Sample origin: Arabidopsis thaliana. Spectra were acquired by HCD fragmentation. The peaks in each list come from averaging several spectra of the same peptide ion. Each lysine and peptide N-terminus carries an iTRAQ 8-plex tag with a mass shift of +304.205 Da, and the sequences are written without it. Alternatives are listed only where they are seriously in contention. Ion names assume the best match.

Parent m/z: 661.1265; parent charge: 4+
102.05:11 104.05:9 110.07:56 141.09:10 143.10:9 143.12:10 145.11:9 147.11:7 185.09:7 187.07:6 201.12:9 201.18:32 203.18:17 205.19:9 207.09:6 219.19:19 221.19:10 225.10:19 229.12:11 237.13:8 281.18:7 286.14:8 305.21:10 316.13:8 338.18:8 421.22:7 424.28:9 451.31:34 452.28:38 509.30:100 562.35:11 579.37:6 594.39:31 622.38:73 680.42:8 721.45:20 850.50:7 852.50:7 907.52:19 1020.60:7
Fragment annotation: 102.05 E immonium | 104.05 M immonium | 110.07 H immonium | 187.07 EG internal | 201.12 TV internal | 207.09 HS-H2O internal | 225.10 HS internal | 229.12 VE internal | 237.13 VH internal | 286.14 VEG internal | 305.21 tag ion | 338.18 TVH internal | 424.28 a1 | 451.31 y1 | 452.28 b1 | 509.30 b2 | 562.35 y2-NH3 | 579.37 y2 | 594.39 a3 | 622.38 b3 | 680.42 y3 | 721.45 b4 | 850.50 b5 | 852.50 y5 | 907.52 b6 | 1020.60 b7
Top candidate: FGIVEGLMTTVHSITATQK (confidence 99%)
PTMs: only the fixed ones; Residues whose order the peaks leave open: M8-I14, T15-A16